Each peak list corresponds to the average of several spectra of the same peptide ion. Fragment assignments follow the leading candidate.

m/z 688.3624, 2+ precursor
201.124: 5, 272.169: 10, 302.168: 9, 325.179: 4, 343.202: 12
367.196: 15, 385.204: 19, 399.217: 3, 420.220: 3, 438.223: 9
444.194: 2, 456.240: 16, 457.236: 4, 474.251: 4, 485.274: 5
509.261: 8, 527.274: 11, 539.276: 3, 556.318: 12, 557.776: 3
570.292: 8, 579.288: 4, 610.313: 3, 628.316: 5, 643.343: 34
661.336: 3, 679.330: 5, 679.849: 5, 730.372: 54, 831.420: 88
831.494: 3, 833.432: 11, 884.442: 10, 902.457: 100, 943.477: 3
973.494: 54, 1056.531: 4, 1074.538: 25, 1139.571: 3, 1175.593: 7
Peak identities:
272.169 y(2)
343.202 y(3)
485.274 y(5)
556.318 y(6)
643.343 y(7)
730.372 y(8)
831.420 y(9)
902.457 y(10)
973.494 y(11)
1074.538 y(12)
1175.593 y(13)
201.124 b(2)
302.168 b(3)
474.251 b(5)
539.276 y(6)-NH3
884.442 y(10)-H2O
1056.531 y(12)-H2O
579.288 y(13)-H2O++
385.204 b(4)-H2O
456.240 b(5)-H2O
527.274 b(6)-H2O
628.316 b(7)-H2O
679.849 precursor-NH3++
457.236 b(5)-H2O 13C
Plausible peptides: {"SLTTAATSSAAAAPR": 0.99}
Formula: C56H98N18O22 | Matched intensity: 85% | Backbone bonds with an ion: 11 of 14 | Residues whose order the peaks leave open: S1-L2, P14-R15

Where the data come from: Sample: Zea mays. Fragmentation was done with CID.